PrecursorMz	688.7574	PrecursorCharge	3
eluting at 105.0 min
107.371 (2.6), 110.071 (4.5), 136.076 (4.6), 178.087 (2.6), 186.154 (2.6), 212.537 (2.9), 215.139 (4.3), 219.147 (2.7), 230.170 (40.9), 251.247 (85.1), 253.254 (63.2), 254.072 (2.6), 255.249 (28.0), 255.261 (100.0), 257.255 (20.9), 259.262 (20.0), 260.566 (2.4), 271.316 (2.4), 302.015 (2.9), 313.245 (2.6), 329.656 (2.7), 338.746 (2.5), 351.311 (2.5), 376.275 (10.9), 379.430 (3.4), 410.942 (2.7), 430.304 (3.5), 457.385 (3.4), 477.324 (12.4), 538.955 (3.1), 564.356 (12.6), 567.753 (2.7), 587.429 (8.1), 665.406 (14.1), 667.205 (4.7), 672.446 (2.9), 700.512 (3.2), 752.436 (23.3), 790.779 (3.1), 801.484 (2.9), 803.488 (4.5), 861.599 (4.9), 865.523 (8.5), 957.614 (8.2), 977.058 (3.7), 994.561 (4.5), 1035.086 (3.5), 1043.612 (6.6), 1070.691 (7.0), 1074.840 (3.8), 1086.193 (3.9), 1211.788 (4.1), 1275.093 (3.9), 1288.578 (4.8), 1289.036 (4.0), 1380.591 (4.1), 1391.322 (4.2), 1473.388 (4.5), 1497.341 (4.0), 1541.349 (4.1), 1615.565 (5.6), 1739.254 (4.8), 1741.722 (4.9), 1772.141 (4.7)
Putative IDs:
  (+229.16)-K(+229.16)LQELELSTSTK(+229.16): 0.99
PTMs: a TMT 6/10/11-plex tag on the N-terminus, a TMT 6/10/11-plex tag on K1 and a TMT 6/10/11-plex tag on K12
Explained intensity: 24%
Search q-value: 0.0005
Measured neutral mass: 2063.250 Da
Order not fixed by the main ion series: Q3-E4
Identified fragments: [(230.170, "intact tag"), (376.275, "y1+"), (477.324, "y2+"), (564.356, "y3+"), (587.429, "b1+"), (665.406, "y4+"), (700.512, "b2+"), (752.436, "y5+"), (865.523, "y6+"), (957.614, "b4+"), (994.561, "y7+"), (1070.691, "b5+")]

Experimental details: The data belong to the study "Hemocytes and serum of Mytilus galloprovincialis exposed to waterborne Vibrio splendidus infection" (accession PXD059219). In terms of species, the sample is from Mytilus galloprovincialis. Mediterranean mussels were challenged with waterborne Vibrio splendidus for 24 hours and hemolymph proteomes were compared with unchallenged controls. Hemocytes and serum were analysed separately, each as a TMT 10-plex of 5 control and 5 infected pools, fractionated into 8 high-pH fractions. Experimental condition: run type: fraction series; material: hemocytes; tmt mix: 5 control and 5 Vibrio splendidus infected pools; fraction: high pH fraction 6. The digesting enzyme was trypsin. Recorded on LTQ Orbitrap Elite.